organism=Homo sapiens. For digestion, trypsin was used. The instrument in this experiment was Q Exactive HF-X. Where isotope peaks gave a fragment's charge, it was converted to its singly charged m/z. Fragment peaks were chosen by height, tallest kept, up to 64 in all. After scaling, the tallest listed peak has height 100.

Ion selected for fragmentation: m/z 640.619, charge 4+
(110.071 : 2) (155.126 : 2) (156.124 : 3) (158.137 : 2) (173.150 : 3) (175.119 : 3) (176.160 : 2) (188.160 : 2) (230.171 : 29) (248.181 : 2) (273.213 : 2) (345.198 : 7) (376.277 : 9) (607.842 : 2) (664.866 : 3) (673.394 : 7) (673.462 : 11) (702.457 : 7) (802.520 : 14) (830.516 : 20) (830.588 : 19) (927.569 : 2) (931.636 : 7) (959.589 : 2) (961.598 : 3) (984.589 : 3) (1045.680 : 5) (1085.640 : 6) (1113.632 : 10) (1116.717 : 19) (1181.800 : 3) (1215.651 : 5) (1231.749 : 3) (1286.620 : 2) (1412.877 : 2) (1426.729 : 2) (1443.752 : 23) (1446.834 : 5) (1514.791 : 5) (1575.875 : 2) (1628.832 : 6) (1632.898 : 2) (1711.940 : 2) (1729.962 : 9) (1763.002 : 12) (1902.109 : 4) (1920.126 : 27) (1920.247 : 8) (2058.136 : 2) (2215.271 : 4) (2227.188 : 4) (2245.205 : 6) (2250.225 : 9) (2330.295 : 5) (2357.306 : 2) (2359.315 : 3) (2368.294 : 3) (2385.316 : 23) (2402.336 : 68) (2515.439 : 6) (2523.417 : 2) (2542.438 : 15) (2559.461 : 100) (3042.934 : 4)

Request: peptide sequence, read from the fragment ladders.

Precursor (4+) at m/z 640.619: neutral mass 2558.447 Da.

y ladder, starting at 19.018 for water plus a proton, read from the C-terminus:
y1 376.277: +357.259 = K(+229.16)
y3 830.588: +454.311 = a gap that could be K(+229.16) + P
y4 931.636: +101.048 = T
y5 1045.680: +114.044 = N
y6 1116.717: +71.037 = A
y7 1231.749: +115.032 = D
y9 1446.834: +215.085 = a gap that could be N + T, or Q + S
y10 1575.875: +129.041 = E
y11 1632.898: +57.023 = G
y12 1729.962: +97.064 = P
y14 2215.271: +485.309 = a gap that could be K(+229.16) + Q
Delta mass, final y ion to intact peptide (MH+): 344.18 = D with the terminal +229.16

b ladder, starting at 1.007 for a proton, read from the N-terminus:
b1 345.198: +344.191 = D with the terminal +229.16
b2 702.457: +357.259 = K(+229.16)
b3 830.516: +128.059 = Q
b4 927.569: +97.053 = P
b5 984.589: +57.020 = G
b6 1113.632: +129.043 = E
b? 1443.752: +330.120 = an unread stretch
b? 1514.791: +71.039 = A
b? 1628.832: +114.041 = N

Putting the steps together: [+229.1629]-DK[+229.1629]QPGE[215.085]DANT[454.311]K[+229.1629]. This is not a full sequence.

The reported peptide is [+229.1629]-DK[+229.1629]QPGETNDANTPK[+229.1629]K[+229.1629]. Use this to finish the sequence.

215.085 = TN (calculated 215.091)
454.311 = PK[+229.1629] (calculated 454.311)
Calculated mass 2558.448 Da; observed 2558.447 Da.

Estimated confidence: very strong
What each peak is: whole tag 230.17, b1 345.20, y1 376.28, b7 2+ 607.84, b8 2+ 664.87, y8 2+ 673.39, b2 702.46, a3 802.52, b3 830.52, y3 830.59, b4 927.57, y4 931.64, b5 984.59, y5 1045.68, a6 1085.64, b6 1113.63, y6 1116.72, y7 1231.75, b9-NH3 1426.73, b9 1443.75, y9 1446.83, b10 1514.79, y10 1575.88, b11 1628.83, y11 1632.90, y12-H2O 1711.94, y12 1729.96, y14 2215.27, precursor 2559.46